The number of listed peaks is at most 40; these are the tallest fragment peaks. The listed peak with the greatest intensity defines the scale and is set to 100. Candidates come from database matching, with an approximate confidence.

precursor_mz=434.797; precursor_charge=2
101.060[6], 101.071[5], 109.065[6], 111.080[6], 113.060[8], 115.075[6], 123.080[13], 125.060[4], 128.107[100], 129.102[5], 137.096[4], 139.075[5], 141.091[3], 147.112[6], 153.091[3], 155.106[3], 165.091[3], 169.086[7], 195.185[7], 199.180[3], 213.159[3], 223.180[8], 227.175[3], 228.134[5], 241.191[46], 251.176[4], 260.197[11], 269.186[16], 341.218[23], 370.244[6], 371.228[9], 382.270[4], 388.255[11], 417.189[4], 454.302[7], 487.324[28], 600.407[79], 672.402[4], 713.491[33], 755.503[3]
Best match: (+42.01)-LLLVQLK [favoured]
Peak assignments: 147.112: y1 | 260.197: y2 | 388.255: y3 | 487.324: y4 | 600.407: y5 | 713.491: y6 | 269.186: b2 | 382.270: b3 | 129.102: y1-H2O | 370.244: y3-H2O | 371.228: y3-NH3 | 251.176: b2-H2O | 128.107: a1 | 241.191: a2 | 199.180: internal LL-CO | 213.159: internal LV | 227.175: internal LL | 228.134: internal VQ | 341.218: internal LVQ | 454.302: internal LLVQ | 101.071: imm(Q)

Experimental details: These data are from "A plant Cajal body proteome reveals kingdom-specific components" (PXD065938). Source organism: Nicotiana benthamiana. Sample details: material: leaf nuclear fractions and isolated Cajal bodies; extract: fluorescence-activated sorted nuclei and particles, crosslink reversed; method: label-free, Orbitrap Exploris 480, top20 HCD; pooled peak list. enzyme=trypsin. Fragment m/z values are singly charged equivalents where a charge could be assigned, and as recorded otherwise.